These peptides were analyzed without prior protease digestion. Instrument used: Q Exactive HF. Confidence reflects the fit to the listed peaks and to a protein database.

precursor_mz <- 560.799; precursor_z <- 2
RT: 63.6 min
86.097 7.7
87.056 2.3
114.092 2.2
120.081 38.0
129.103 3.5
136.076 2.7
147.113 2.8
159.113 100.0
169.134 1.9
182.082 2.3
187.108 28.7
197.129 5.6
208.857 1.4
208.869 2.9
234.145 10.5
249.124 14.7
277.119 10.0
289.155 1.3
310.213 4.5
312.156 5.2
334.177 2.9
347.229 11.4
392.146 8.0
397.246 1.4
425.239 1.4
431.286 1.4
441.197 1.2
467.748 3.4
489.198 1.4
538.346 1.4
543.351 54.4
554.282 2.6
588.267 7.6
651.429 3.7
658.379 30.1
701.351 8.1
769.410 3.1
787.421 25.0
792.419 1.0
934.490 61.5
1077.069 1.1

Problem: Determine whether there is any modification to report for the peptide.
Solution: None to report.

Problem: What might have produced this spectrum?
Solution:
* SVFEDPVISK, probability 99%

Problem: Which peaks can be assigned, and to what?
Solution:
86.097: immonium L/I
120.081: immonium F
129.103: y1-H2O
147.113: y1
159.113: a2
169.134: int PV-CO
187.108: b2
197.129: int PV
234.145: y2
249.124: int FE-CO
277.119: int FE
310.213: int PVI
312.156: int DPV
334.177: b3
347.229: y3
392.146: int FED
397.246: int PVIS
425.239: int DPVI
441.197: int EDPV
467.748: y8++
489.198: int FEDP
543.351: y5
658.379: y6
769.410: y7-H2O
787.421: y7
934.490: y8

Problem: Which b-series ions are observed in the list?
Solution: b2 and b3.